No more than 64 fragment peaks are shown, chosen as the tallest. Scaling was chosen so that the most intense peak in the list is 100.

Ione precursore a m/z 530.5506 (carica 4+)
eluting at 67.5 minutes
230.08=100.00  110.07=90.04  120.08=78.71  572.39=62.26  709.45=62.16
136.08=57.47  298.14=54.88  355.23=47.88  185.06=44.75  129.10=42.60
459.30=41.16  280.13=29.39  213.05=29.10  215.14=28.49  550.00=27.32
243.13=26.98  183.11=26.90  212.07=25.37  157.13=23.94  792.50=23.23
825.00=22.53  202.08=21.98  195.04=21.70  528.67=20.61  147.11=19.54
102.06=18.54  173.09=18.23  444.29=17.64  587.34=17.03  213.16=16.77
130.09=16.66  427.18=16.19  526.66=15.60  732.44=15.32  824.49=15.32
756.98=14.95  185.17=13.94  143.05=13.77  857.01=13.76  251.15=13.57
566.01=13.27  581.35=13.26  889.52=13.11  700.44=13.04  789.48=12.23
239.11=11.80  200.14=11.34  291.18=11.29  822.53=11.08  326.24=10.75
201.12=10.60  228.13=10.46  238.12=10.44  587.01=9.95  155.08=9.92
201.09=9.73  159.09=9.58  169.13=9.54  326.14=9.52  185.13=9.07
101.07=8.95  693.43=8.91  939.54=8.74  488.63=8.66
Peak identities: y1 = 147.11, y4 = 459.30, y5 = 572.39, y6 = 709.45, y6 2+ = 355.23, y7 = 822.53, y12 2+ = 732.44, y12 3+ = 488.63, y14 2+ = 824.49, y14 3+ = 550.00, b2 = 230.08, y1-H2O = 129.10, y1-NH3 = 130.09, y12-CH4SO 2+ = 700.44, y14-CH4SO 2+ = 792.50, b2-H2O = 212.07, b2-NH3 = 213.05, b3-NH3 = 326.14, a2 = 202.08, immonium Q = 101.07, immonium E = 102.06, immonium H = 110.07, y14 2+ iso1 = 825.00
Proposed peptide: DNLEALQRPM(+15.99)LLHLVRGK
Assignment confidence: 90%
Modifications: oxidation on M10
Calculated mass: 2118.1732 Da
Share of listed intensity explained: 48%
Protein: Microsomal triglyceride transfer protein large subunit (Mttp, O08601)
Protein's organism: Mus musculus
Measured neutral mass: 2118.173 Da
Residues the ladder does not order: D1-N2, L3-E4, A5-L6, Q7-L11, V15-G17

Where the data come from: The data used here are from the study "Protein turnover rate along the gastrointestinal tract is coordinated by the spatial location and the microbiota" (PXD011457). Species: Mus musculus. The sample: fraction: SAX fraction pH 3. Peptides were produced with trypsin as the protease. Precursor fragmentation: HCD.